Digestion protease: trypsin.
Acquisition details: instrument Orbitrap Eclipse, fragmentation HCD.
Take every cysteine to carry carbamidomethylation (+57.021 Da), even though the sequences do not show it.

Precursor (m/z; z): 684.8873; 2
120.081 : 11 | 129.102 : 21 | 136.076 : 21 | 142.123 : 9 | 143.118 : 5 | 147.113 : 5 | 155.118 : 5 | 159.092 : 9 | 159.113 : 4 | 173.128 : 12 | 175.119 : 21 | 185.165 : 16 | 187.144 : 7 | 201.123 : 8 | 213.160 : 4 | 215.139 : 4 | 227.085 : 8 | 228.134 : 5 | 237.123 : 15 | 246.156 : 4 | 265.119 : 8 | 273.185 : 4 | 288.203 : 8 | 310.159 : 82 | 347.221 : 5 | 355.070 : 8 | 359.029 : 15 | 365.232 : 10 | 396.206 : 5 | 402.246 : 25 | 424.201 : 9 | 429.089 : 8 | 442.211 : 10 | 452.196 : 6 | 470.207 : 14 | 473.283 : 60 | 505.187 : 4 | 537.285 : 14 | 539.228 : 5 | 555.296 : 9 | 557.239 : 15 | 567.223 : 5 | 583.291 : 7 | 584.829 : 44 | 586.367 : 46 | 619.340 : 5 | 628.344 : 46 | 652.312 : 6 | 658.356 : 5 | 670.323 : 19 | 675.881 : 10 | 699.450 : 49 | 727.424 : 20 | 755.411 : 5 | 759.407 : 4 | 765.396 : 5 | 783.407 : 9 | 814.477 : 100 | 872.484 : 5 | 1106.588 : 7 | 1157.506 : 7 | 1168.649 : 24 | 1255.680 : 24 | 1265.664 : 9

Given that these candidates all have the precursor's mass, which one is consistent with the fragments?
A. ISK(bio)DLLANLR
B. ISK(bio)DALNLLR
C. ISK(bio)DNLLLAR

A
Matches (b and y ions) = 15 for A, 11 for B and 11 for C.

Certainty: high
Fragment assignments:
  175.119 y1 +R
  288.203 y2 +L
  402.246 y3 +N
  473.283 y4 +A
  586.367 y5 +L
  699.450 y6 +L
  814.477 y7 +D
  1168.649 y8 +K(bio)
  584.829 y8++
  1255.680 y9 +S
  628.344 y9++
  201.123 b2 +IS
  555.296 b3 +K(bio)
  670.323 b4 +D
  783.407 b5 +L
  619.340 y9-H2O++
  537.285 b3-H2O
  652.312 b4-H2O
  765.396 b5-H2O
  173.128 a2
  755.411 a5
  675.881 p-H2O++
  228.134 int NL
  424.201 int SK(bio)-H2O
  442.211 int SK(bio)
  470.207 int K(bio)D
  539.228 int SK(bio)D-H2O
  557.239 int SK(bio)D
  583.291 int K(bio)DL